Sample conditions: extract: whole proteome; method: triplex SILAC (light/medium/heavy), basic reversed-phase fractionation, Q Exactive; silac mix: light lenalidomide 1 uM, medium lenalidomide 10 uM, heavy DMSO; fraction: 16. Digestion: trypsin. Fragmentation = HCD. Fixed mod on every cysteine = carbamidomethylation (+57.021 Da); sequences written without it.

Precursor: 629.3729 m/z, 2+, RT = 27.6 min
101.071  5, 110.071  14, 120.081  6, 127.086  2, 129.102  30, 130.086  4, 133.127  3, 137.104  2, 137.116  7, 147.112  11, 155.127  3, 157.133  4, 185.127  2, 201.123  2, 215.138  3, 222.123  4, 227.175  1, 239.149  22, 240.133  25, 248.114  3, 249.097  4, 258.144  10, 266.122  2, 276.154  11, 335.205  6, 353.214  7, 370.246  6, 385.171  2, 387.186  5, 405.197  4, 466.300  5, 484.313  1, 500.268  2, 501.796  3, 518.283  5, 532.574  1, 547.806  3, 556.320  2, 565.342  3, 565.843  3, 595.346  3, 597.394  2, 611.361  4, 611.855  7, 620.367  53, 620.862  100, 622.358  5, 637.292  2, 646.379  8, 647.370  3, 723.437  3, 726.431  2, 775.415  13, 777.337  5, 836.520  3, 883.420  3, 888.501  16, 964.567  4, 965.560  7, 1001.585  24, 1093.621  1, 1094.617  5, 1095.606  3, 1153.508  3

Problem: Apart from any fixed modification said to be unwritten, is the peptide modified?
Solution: Negative.

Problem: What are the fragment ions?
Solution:
620.862,prec-17^2+
620.367,prec-18^2+
129.102,y1-18
240.133,b2-17
1001.585,y8
239.149,b2-18
888.501,y7
775.415,y6
276.154,y2
147.112,y1
258.144,y2-18
646.379,y5
353.214,b3-17
965.560,b8-17
370.246,b3
466.300,b4-17
518.283,y4
1094.617,b9-17
387.186,y3-18
101.071,a1
130.086,y1-17
405.197,y3
964.567,b8-18
595.346,b5-17
836.520,b7-17
565.843,y9^2+ M+1
547.806,b9-17^2+
565.342,y9^2+
723.437,b6-17
556.320,b9^2+
500.268,y4-18
1093.621,b9-18
227.175,internal LL
484.313,internal KLLE

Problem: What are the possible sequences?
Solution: QKLLEKIEEK
Probability: 99%

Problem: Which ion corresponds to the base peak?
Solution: The peak at m/z 620.862 comes from prec-17^2+, that is, the whole peptide after loss of ammonia.

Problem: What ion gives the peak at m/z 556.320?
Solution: Assignment for m/z 556.320: b9^2+, i.e. the first 9 residues (QKLLEKIEE), charge 2+.

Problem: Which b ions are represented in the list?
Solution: b3 and b9.